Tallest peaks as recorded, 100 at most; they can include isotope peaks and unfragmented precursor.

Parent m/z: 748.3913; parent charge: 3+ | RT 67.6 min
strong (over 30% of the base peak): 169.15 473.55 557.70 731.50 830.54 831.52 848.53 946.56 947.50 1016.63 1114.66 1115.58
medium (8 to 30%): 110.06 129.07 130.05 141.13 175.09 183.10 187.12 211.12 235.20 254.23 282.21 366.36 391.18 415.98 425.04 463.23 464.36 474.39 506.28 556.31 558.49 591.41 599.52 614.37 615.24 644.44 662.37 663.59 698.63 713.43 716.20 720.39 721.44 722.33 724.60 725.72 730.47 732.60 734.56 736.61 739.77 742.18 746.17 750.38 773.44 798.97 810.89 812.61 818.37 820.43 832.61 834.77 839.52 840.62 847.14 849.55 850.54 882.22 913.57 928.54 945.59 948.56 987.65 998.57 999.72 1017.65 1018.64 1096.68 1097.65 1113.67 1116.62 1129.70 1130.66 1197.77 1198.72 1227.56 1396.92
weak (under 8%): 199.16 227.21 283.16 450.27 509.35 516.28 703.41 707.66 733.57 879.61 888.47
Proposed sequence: HPAIATASVPALPAPETLN(+0.98)DEK (confidence 98%)
Modifications: deamidation on N19
Calculated monoisotopic mass: 2242.1481 Da
Matched intensity: 42%
Observed mass: 2242.152 Da
Stretches of unproven order: H1-P2, A3-T6, S8-V9, P13-A14, P15-E16, T17-L18, D20-K22
Assignments: 391.18 y3+; 506.28 y4+; 720.39 y6+; 946.56 y8+; 1114.66 y10+; 698.63 y13++; 235.20 b2+; 591.41 b6+; 662.37 b7+; 848.53 b9+; 425.04 b9++; 945.59 b10+; 473.55 b10++; 1016.63 b11+; 1129.70 b12+; 703.41 y6-NH3+; 644.44 b7-H2O+; 731.50 b8-H2O+; 830.54 b9-H2O+; 732.60 b8-H2O+ 13C; 831.52 b9-H2O+ 13C; 947.50 y8+ 13C; 1115.58 y10+ 13C; 1130.66 b12+ 13C

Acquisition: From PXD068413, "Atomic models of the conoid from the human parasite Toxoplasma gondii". Origin (species): Toxoplasma gondii. The peptides come from proteins digested with trypsin. Measured on Orbitrap Eclipse. The fragment scans are low resolution (about ±0.5 m/z).